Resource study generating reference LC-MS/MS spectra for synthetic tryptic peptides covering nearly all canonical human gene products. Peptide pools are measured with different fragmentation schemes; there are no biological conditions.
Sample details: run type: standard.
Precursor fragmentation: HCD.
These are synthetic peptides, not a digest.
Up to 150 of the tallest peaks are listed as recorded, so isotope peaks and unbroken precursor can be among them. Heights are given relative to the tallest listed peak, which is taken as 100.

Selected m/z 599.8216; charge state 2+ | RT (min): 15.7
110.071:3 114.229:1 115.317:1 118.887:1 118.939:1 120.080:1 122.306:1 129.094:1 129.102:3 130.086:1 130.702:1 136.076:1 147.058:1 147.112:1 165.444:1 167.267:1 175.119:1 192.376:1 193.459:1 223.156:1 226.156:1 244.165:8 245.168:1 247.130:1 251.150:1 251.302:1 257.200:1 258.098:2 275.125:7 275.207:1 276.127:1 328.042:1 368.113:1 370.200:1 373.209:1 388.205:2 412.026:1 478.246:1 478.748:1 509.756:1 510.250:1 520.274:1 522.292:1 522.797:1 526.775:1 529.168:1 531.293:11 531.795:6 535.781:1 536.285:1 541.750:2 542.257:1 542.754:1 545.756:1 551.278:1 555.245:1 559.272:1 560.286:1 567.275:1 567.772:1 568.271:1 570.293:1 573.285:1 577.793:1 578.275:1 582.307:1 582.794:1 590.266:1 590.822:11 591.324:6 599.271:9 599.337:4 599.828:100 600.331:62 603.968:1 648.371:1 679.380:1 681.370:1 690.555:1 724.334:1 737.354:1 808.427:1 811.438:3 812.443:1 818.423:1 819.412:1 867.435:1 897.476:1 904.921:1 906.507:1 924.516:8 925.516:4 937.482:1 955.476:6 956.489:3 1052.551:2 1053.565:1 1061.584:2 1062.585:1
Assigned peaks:
  147.11 y1
  244.17 y2
  373.21 y3
  520.27 y4
  648.37 y5
  811.44 y6
  924.52 y7
  1061.58 y8
  531.29 y8²⁺
  275.13 b2
  388.21 b3
  551.28 b4
  679.38 b5
  955.48 b7
  478.25 b7²⁺
  1052.55 b8
  526.78 b8²⁺
  129.10 y1-H2O
  130.09 y1-NH3
  226.16 y2-H2O
  906.51 y7-H2O
  522.29 y8-H2O²⁺
  370.20 b3-H2O
  808.43 b6-H2O
  937.48 b7-H2O
  247.13 a2
  590.82 precursor-H2O²⁺
  223.16 internal HI-CO
  251.15 internal HI
  110.07 H immonium
  120.08 F immonium
  136.08 Y immonium
  245.17 y2 isotope
  276.13 b2 isotope
  478.75 b7²⁺ isotope
  522.80 y8-H2O²⁺ isotope
  531.80 y8²⁺ isotope
  591.32 precursor-H2O²⁺ isotope
  812.44 y6 isotope
  925.52 y7 isotope
  1062.59 y8 isotope
Peptide candidates:
* HHIYKFEPK, 0.99
Formula: C58H83N15O13
Theoretical neutral mass: 1197.6295 Da
Matched intensity: 32%